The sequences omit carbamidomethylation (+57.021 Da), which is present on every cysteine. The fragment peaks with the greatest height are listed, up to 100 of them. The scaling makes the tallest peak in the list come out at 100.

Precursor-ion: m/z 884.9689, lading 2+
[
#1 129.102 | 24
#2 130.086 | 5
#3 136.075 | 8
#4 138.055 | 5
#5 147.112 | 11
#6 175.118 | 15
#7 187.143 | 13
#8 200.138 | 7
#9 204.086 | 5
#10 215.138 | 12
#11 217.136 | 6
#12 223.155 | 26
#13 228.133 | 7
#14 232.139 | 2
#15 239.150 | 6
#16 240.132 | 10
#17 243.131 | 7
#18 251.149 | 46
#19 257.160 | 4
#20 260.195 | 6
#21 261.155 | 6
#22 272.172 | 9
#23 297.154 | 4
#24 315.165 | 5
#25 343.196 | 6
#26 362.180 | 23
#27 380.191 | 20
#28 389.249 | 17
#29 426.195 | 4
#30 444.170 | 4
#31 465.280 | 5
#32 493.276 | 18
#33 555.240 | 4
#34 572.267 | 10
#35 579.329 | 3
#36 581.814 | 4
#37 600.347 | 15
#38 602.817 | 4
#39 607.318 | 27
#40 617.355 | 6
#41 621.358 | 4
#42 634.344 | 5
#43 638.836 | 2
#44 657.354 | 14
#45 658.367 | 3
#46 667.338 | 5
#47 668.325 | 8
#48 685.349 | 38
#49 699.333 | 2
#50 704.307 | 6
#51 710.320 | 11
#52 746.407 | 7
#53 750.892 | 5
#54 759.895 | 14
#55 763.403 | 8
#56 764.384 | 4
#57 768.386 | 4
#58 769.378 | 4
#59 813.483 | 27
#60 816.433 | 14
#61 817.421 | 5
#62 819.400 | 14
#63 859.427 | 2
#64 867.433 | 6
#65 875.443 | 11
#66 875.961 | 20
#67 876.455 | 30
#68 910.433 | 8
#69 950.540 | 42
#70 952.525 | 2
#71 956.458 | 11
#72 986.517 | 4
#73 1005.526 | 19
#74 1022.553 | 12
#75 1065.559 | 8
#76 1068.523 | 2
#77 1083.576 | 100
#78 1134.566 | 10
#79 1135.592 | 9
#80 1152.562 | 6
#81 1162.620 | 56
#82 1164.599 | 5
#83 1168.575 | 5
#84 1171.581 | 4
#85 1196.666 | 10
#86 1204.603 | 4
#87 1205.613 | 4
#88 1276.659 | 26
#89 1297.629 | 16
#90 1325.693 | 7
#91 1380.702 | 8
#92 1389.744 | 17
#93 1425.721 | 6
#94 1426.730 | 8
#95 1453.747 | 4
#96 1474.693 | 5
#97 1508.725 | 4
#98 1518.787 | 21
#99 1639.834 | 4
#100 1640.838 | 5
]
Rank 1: HLEINPDHPVIDTLR 99%
Chemical formula: C78H125N23O24
Calculated mass: 1767.9268 Da
Precursor mass error: -2.0 ppm
Bond coverage: 11 of 14
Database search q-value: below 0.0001
Protein: Heat shock protein 83 (A0A7M7GKI1)
Species: Nasonia vitripennis
Annotated peaks: y10 at 1162.620, b2 at 251.149, y8 at 950.540, precursor-NH3++ at 876.455, b5 at 607.318, y7 at 813.483, a2 at 223.155, y11 at 1276.659, b3-H2O at 362.180, y13 at 1518.787, b3 at 380.191, precursor-H2O++ at 875.961, b4 at 493.276, y12 at 1389.744, y3 at 389.249, y1 at 175.118, b7 at 819.400, y13++ at 759.895, y14++ at 816.433, int. TL-CO at 187.143, int. TL at 215.138, b8 at 956.458, b10-H2O at 1134.566, y9 at 1065.559, b12 at 1380.702, int. LE at 243.131, int. IN-CO at 200.138, int. IN at 228.133, y5 at 617.355, a4 at 465.280, y13-H2O++ at 750.892, y10++ at 581.814, y11++ at 638.836
Likely also present: KGEQEIPGLTDTNIPR, charge 2, m/z 884.46; its peaks: y2 at 272.172, b3 at 315.165, b5 at 572.267, y5 at 600.347, b6 at 685.349, y9 at 986.517, y10 at 1083.576, b11 at 1168.575, y11 at 1196.666, y15 at 1639.834

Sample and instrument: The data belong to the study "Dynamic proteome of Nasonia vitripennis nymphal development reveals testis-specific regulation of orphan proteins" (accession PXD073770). Origin (species): Nasonia vitripennis. The peptides result from digestion with trypsin. What were the spectra measured on? Q Exactive HF.